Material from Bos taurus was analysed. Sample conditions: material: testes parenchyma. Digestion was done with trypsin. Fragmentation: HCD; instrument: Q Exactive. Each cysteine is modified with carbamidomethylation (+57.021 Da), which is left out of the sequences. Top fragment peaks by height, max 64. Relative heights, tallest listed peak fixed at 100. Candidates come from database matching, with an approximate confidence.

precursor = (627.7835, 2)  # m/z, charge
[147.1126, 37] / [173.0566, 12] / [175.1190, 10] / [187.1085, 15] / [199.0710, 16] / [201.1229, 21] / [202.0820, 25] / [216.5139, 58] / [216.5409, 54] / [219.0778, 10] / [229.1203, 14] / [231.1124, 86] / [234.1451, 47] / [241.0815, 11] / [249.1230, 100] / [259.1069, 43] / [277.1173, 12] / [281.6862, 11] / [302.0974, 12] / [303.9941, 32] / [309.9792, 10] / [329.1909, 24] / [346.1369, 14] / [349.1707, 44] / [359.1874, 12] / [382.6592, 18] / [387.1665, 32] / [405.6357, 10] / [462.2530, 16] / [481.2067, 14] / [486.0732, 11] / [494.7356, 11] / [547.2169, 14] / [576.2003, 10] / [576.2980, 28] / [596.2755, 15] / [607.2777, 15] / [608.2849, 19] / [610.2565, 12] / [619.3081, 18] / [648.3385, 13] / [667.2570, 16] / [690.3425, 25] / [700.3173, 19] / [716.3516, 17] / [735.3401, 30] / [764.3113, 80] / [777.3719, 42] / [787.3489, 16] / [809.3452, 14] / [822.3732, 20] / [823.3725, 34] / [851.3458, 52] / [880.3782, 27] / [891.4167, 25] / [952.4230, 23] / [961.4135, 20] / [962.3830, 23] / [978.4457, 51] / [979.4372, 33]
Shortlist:
  EFSNSNNLDSK (prob. 99%)
Modifications: none | Theoretical neutral mass: 1253.5524 Da | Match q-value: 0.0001 | From protein: Zinc finger E-box-binding homeobox 2 (ZEB2, E1BE33) | Species: Bos taurus | Observed mass: 1253.552 Da
Fragment ions:
  147.1126 y(1)
  234.1451 y(2)
  249.1230 a(2)
  259.1069 b(2)-H2O
  277.1173 b(2)
  346.1369 b(3)-H2O
  349.1707 y(3)
  462.2530 y(4)
  547.2169 b(5)-H2O
  576.2980 y(5)
  690.3425 y(6)
  777.3719 y(7)
  891.4167 y(8)
  961.4135 y(9)-NH3
  978.4457 y(9)
Likely also present: DGEESGAYDGPR (2+), giving b(2) 173.0566, y(1) 175.1190, b(3) 302.0974, y(3) 329.1909, y(5) 607.2777, y(7) 735.3401, y(8) 822.3732